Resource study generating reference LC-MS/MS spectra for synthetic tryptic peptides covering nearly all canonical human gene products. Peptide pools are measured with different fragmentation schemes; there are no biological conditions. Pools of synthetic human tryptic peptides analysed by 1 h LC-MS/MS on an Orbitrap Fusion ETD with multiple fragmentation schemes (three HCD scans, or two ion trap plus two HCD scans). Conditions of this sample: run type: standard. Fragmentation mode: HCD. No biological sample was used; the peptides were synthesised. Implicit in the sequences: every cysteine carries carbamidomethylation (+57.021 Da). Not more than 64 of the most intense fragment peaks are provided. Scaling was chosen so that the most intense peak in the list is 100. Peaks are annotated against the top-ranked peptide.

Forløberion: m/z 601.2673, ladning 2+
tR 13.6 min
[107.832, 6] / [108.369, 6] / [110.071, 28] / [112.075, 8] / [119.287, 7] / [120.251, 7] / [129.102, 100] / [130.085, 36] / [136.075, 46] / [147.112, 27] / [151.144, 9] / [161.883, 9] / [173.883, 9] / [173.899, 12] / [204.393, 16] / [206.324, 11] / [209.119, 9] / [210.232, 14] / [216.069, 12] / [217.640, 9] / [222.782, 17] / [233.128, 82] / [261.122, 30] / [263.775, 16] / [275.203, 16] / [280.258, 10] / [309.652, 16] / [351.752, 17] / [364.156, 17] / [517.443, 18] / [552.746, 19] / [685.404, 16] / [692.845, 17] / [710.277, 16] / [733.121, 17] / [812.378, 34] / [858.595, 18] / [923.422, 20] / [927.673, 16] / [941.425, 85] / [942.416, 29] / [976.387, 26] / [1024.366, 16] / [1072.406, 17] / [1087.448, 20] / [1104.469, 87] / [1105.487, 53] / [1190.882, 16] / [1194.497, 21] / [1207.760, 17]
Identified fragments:
m/z 147.11: y1
m/z 812.38: y6
m/z 941.43: y7
m/z 1104.47: y8
m/z 552.75: y8++
m/z 261.12: b2
m/z 129.10: y1-H2O
m/z 130.09: y1-NH3
m/z 923.42: y7-H2O
m/z 1087.45: y8-NH3
m/z 233.13: a2
m/z 136.08: immonium Y
Putative IDs: {"PYECREYGK": "probable"}
PTMs: only the fixed ones
Monoisotopic mass: 1200.5234 Da
Precursor error: -2.8 ppm
Share of listed intensity explained: 50%
Cleavages seen: 4 of 8
Neutral mass: 1200.520 Da